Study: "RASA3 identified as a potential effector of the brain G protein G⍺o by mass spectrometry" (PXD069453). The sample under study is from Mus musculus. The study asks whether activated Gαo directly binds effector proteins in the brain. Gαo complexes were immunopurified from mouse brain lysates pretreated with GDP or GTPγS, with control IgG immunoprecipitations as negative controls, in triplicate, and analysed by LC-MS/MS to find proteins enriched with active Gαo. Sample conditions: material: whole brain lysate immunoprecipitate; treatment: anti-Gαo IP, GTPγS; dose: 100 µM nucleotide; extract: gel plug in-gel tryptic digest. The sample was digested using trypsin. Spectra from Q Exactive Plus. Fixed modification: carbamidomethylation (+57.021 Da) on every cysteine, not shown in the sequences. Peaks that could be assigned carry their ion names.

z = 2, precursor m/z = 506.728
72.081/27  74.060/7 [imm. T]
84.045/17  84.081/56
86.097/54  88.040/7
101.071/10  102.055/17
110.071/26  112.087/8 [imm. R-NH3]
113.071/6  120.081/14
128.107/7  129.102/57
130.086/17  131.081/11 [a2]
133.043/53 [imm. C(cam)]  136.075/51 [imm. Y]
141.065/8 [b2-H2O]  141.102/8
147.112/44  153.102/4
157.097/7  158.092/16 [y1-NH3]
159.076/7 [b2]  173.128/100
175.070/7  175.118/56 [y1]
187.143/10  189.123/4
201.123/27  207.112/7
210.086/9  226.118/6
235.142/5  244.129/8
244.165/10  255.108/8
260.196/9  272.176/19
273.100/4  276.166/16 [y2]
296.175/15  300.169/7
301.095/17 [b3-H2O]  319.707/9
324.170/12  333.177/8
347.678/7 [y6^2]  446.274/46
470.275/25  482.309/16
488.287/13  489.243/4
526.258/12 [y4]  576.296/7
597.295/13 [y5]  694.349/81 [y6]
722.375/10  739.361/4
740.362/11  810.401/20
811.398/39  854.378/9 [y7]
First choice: GTCPASYTR
Certainty: confident, 99%
Formula: C41H65N13O15S | Explained intensity: 30% | Cleavages seen: 6 of 8 | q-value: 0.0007 | From protein: Sorbin and SH3 domain-containing protein 1 (Sorbs1, Q62417) | Position in protein: 809-817 | Protein's organism: Mus musculus